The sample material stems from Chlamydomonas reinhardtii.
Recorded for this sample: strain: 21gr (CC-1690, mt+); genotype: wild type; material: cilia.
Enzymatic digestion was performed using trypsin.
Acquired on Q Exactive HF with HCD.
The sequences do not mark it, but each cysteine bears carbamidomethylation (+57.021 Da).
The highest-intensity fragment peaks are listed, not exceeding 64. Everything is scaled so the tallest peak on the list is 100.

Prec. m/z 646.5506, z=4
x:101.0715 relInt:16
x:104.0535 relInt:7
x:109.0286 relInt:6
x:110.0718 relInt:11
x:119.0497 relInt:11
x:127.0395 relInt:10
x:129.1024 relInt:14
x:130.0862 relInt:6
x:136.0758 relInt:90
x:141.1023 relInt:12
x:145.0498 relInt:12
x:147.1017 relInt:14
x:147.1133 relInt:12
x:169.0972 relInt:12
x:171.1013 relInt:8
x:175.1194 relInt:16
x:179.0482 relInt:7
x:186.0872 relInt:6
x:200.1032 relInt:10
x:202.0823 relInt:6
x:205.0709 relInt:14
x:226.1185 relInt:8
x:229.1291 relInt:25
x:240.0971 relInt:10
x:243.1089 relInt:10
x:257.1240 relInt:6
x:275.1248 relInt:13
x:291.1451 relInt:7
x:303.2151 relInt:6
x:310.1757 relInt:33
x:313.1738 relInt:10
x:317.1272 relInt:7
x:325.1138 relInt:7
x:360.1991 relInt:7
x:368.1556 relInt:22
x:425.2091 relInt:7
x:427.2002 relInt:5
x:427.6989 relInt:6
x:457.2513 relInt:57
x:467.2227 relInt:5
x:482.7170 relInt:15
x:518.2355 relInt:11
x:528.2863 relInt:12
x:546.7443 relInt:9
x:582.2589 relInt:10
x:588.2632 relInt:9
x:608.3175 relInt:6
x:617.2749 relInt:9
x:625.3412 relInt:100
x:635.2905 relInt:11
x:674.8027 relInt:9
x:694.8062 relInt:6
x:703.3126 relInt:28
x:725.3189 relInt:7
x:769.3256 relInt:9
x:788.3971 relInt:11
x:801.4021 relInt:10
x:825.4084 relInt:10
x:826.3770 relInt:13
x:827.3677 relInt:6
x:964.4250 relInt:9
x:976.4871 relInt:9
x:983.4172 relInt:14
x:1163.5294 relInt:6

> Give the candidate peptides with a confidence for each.
- HHSSSVSGGQAGAQGGMASTYPAPGAGR	very strong

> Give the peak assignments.
imm(Q) 101.0715 | imm(M) 104.0535 | imm(H) 110.0718 | imm(Y) 136.0758 | internal-PA-CO 141.1023 | internal-PA 169.0972 | y1+ 175.1194 | internal-GQ 186.0872 | internal-QA 200.1032 | internal-SGG 202.0823 | internal-APG 226.1185 | y5++ 229.1291 | internal-GGQ 243.1089 | internal-GQA 257.1240 | b2+ 275.1248 | y7++ 313.1738 | internal-GGMA 317.1272 | y4+ 360.1991 | y5+ 457.2513 | b10++ 482.7170 | b11++ 518.2355 | y6+ 528.2863 | b12++ 546.7443 | b13++ 582.2589 | y7-NH3+ 608.3175 | b6-H2O+ 617.2749 | y7+ 625.3412 | b6+ 635.2905 | b15++ 674.8027 | b16-NH3++ 694.8062 | b16++ 703.3126 | y8+ 788.3971 | b10+ 964.4250 | y10+ 976.4871 | b13+ 1163.5294

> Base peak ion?
Ion: y7+. m/z: 625.3412. Corresponds to the last 7 residues (PAPGAGR), charge 1+.